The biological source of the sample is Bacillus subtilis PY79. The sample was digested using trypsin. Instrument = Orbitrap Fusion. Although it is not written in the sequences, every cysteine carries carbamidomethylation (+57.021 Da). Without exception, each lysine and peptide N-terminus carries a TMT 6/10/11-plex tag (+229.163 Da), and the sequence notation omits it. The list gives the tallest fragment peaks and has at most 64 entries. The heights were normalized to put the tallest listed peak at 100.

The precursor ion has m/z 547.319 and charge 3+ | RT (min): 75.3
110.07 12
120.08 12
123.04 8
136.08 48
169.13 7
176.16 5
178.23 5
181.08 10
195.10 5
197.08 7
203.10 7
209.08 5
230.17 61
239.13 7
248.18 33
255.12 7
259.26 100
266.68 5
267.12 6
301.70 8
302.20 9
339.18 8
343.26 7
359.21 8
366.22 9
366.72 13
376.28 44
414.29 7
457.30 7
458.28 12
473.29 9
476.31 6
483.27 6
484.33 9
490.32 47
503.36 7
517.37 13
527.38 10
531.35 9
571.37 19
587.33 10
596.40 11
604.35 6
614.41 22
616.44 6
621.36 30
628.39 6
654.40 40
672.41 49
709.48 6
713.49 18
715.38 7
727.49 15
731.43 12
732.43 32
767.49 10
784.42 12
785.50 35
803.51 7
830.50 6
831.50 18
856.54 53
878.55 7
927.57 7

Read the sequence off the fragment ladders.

The 3+ precursor ion, m/z 547.319, has neutral mass 1638.935 Da.

In the y series, reading runs from the C-terminus and begins at water plus a proton (19.018):
y1 376.28: +357.26 = K(+229.16)
y2 490.32: +114.04 = N
y3 621.36: +131.04 = M
y4 784.42: +163.06 = Y
MH+ exceeds the last y ion by 855.52, corresponding to a stretch that the mass alone does not identify

b series, N-terminal end first, starting from the mass of a proton (1.007):
b1 359.21: +358.20 = E with the terminal +229.16
b2 458.28: +99.07 = V
b3 571.37: +113.09 = L/I
b4 672.41: +101.04 = T
b5 785.50: +113.09 = L/I
b6 856.54: +71.04 = A

Peptide matched to the spectrum: EVLTLAYMNK, computed mass 1638.942 Da. The mass differences alone cannot distinguish L from I.

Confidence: 99%
Matched peaks:
230.17: whole tag
856.54: b6
672.41: b4
136.08: imm Y
490.32: y2
376.28: y1
654.40: b4-H2O
785.50: b5
621.36: y3
571.37: b3
458.28: b2
784.42: y4
767.49: b5-H2O
473.29: y2-NH3
359.21: b1